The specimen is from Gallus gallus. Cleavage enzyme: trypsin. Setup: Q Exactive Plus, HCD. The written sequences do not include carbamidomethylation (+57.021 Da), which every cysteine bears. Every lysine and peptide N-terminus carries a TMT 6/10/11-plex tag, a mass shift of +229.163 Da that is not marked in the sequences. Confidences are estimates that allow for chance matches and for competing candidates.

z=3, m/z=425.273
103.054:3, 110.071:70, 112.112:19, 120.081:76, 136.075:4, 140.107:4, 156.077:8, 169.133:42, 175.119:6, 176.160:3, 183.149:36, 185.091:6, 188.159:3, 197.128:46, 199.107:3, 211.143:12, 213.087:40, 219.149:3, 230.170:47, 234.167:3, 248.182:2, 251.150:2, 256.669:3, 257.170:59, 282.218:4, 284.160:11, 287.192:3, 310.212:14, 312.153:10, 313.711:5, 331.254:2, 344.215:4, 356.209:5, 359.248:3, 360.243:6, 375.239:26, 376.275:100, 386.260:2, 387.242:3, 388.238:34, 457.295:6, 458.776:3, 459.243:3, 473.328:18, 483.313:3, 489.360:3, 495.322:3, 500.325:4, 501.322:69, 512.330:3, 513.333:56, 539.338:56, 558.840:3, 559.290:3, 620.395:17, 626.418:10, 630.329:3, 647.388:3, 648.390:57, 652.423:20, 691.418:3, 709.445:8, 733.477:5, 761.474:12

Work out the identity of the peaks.
376.28 (y1), 513.33 (y2), 257.17 (y2²⁺), 626.42 (y3), 313.71 (y3²⁺), 387.24 (y4²⁺), 287.19 (b1), 388.24 (b2), 501.32 (b3), 648.39 (b4), 761.47 (b5), 359.25 (y1-NH3), 495.32 (y2-H2O), 483.31 (b3-H2O), 360.24 (a2), 473.33 (a3), 620.40 (a4), 733.48 (a5), 251.15 (int LH), 110.07 (imm(H)), 120.08 (imm(F)), 230.17 (cleaved tag)

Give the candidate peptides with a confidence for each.
GTIFLHK
Confidence: firm